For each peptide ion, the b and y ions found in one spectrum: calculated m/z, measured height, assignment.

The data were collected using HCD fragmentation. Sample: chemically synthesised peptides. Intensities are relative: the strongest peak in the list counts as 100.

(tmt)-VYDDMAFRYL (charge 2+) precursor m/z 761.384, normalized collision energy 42
132.102 2 y1
295.165 12 y2
329.239 39 b1
451.266 9 y3
492.302 10 b2
598.335 6 y4
607.329 33 b3
614.305 4 b8 2+
669.372 4 y5
722.356 100 b4
800.412 52 y6
853.396 37 b5
915.439 25 y7
924.433 30 b6
1030.466 4 y8
1071.502 5 b7
1193.530 9 y9

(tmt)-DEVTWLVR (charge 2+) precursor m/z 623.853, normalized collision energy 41
175.119 70 y1
274.187 9 y2
345.197 25 b1
387.271 7 y3
474.240 38 b2
573.308 36 b3
674.356 100 b4
773.467 25 y6
860.435 51 b5
902.509 47 y7
973.519 23 b6

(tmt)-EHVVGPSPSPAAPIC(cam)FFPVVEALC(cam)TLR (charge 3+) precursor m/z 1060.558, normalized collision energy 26
175.119 1 y1
389.251 1 y3
468.261 2 b7 2+
496.272 1 b2
549.281 2 y4
560.303 11 b9 2+
579.321 9 y10 2+
595.340 4 b3
644.348 23 b11 2+
652.855 5 y11 2+
662.365 2 y5
679.867 56 b12 2+
694.409 9 b4
728.393 7 b13 2+
733.403 3 y6
751.430 3 b5
784.935 11 b14 2+
806.405 1 y13 2+
862.445 5 y7
864.951 13 b15 2+
911.473 22 y15 2+
935.515 7 b7
938.485 15 b16 2+
946.992 5 y16 2+
961.514 4 y8
1012.019 21 b17 2+
1031.037 6 y18 2+
1032.568 1 b8
1060.582 100 y9
1110.080 2 b19 2+
1119.600 7 b9
1123.079 2 y20 2+
1157.635 38 y10
1159.614 5 b20 2+
1243.632 1 y23 2+
1287.689 3 b11
1304.703 8 y11
1358.727 15 b12
1451.771 4 y12
1611.802 4 y13
1821.939 5 y15

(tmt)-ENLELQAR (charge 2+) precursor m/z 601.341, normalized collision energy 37
175.119 50 y1
246.156 7 y2
359.213 22 b1
374.215 5 y3
473.256 24 b2
487.299 36 y4
586.340 31 b3
616.341 10 y5
715.382 100 b4
729.425 11 y6
828.466 41 b5
843.468 31 y7
956.525 26 b6
1027.562 15 b7

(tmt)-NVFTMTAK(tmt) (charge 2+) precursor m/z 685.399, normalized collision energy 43
344.213 100 b1
376.276 30 y1
443.282 39 b2
447.313 17 y2
548.361 14 y3
590.350 20 b3
679.401 8 y4
691.398 14 b4
780.449 7 y5
822.438 5 b5
923.486 2 b6
927.517 5 y6
994.523 1 b7
1026.586 2 y7

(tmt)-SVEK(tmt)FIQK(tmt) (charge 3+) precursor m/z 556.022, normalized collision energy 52
317.202 100 b1
376.276 56 y1
416.271 48 b2
451.789 12 b4 2+
504.334 38 y2
525.323 5 b5 2+
545.313 61 b3
617.418 16 y3
764.487 13 y4

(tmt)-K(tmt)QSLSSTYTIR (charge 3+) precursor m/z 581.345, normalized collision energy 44
175.119 100 y1
288.203 8 y2
294.218 9 b1 2+
358.247 14 b2 2+
389.251 5 y3
401.763 25 b3 2+
458.305 14 b4 2+
501.821 20 b5 2+
545.337 26 b6 2+
552.314 5 y4
595.861 28 b7 2+
653.362 4 y5
677.393 7 b8 2+
727.916 2 b9 2+
740.394 7 y6
802.519 2 b3
827.426 11 y7
940.510 4 y8
1027.542 6 y9
1155.600 5 y10

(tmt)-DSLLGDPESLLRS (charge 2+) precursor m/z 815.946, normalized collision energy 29
345.197 17 b1
432.229 4 b2
545.313 7 b3
575.351 8 y5
658.397 7 b4
715.419 2 b5
763.425 8 b12 2+
801.446 100 y7
830.446 85 b6
973.495 4 y9
1056.541 4 b8
1086.579 2 y10
1143.573 1 b9
1199.663 1 y11
1256.657 1 b10
1286.695 6 y12

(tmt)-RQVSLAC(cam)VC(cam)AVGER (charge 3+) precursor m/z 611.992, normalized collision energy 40
175.119 100 y1
193.639 5 b1 2+
257.669 5 b2 2+
304.162 4 y2
307.203 6 b3 2+
350.719 24 b4 2+
361.183 15 y3
386.271 13 b1
407.261 17 b5 2+
442.779 19 b6 2+
460.251 19 y4
522.795 31 b7 2+
531.289 28 y5
572.329 16 b8 2+
652.344 17 b9 2+
687.863 6 b10 2+
691.319 56 y6
700.430 7 b4
790.388 26 y7
813.514 9 b5
830.429 16 b13 2+
884.552 12 b6
950.418 24 y8
1021.455 19 y9
1044.582 6 b7
1134.539 6 y10
1221.571 6 y11

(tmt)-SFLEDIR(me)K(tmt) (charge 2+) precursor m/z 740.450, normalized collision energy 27
317.202 5 b1
376.276 12 y1
387.755 2 y4 2+
464.271 5 b2
546.393 3 y2
552.816 5 b7 2+
577.355 5 b3
582.353 4 y7 2+
659.477 100 y3
706.397 6 b4
774.503 6 y4
821.424 92 b5
903.546 2 y5
1016.630 3 y6
1104.625 3 b7
1163.699 3 y7

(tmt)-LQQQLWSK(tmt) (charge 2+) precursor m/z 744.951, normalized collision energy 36
343.254 84 b1
376.276 48 y1
463.308 92 y2
471.313 73 b2
599.371 50 b3
649.387 98 y3
727.430 100 b4
762.471 52 y4
840.514 85 b5
890.530 33 y5
1018.588 30 y6
1026.593 32 b6
1113.625 18 b7
1146.647 36 y7

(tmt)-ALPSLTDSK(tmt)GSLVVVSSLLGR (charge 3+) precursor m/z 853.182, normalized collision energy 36
175.119 15 y1
232.140 4 y2
301.207 50 b1
414.291 69 b2
458.309 2 y4
521.835 2 y10 2+
545.341 3 y5
598.376 4 b4
632.373 9 y6
686.416 13 b9 2+
711.460 5 b5
714.927 6 b10 2+
731.441 10 y7
758.443 12 b11 2+
772.490 7 y13 2+
812.508 4 b6
814.985 19 b12 2+
816.006 91 y14 2+
830.509 14 y8
864.519 31 b13 2+
873.520 7 y15 2+
914.053 20 b14 2+
924.044 11 y16 2+
927.535 33 b7
929.578 10 y9
963.587 6 b15 2+
980.586 4 y17 2+
1007.103 3 b16 2+
1014.567 3 b8
1024.102 8 y18 2+
1042.662 8 y10
1050.620 3 b17 2+
1072.628 100 y19 2+
1107.161 4 b18 2+
1129.170 26 y20 2+
1163.703 5 b19 2+
1186.715 19 y12
1192.214 9 b20 2+